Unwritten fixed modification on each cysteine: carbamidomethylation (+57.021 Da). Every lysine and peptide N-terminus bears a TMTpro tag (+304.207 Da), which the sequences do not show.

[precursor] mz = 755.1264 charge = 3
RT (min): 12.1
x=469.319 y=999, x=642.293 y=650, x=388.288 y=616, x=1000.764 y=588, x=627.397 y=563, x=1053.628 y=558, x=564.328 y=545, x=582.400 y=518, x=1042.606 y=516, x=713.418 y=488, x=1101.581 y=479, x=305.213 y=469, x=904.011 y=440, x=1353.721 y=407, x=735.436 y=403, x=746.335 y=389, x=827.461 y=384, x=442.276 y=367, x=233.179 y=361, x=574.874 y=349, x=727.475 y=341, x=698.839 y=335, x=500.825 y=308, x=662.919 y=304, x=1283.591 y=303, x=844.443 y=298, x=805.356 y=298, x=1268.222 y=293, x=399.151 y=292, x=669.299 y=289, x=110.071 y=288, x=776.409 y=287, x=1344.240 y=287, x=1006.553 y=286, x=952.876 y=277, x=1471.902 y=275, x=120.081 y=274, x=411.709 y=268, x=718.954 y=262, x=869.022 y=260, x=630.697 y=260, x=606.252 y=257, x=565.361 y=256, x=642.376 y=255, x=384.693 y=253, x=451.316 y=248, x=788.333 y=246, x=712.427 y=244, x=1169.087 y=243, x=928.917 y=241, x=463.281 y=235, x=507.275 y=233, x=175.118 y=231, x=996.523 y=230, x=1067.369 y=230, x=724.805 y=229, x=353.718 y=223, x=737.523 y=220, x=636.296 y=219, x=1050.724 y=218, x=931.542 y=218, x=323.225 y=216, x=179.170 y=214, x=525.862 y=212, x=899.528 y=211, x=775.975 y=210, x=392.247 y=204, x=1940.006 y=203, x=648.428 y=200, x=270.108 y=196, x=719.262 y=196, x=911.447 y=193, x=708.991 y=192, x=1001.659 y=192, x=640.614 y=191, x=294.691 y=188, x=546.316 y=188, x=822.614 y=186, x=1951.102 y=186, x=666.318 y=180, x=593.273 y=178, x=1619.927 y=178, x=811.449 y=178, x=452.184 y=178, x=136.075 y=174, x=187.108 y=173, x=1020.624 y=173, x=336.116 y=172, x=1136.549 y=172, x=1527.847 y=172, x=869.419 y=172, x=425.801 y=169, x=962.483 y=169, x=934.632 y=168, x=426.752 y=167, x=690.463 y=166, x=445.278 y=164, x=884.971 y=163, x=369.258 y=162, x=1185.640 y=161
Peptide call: KLSLLCIDFNK (prob. 99%)
Mass error: -0.8 ppm
Matched intensity: 17%
Backbone bonds with an ion: 9 of 10
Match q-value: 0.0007
Protein: Thimet oligopeptidase (THOP1, P52888)
Protein positions: 170-180
Protein's organism: Homo sapiens
Measured neutral mass: 2262.357 Da
Residues whose order the peaks leave open: C6-I7
Ions assigned: 120.08 is immonium F, 305.21 is tag ion, 369.26 is b1²⁺, 425.80 is b2²⁺, 451.32 is y1, 469.32 is b3²⁺, 525.86 is b4²⁺, 565.36 is y2, 582.40 is b5²⁺, 712.43 is y3, 718.95 is b7²⁺, 737.52 is b1, 822.61 is a2, 827.46 is y4, 1050.72 is b4

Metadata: Organism(s): Homo sapiens. Protease used: trypsin. Which instrument and fragmentation? Orbitrap Astral and HCD.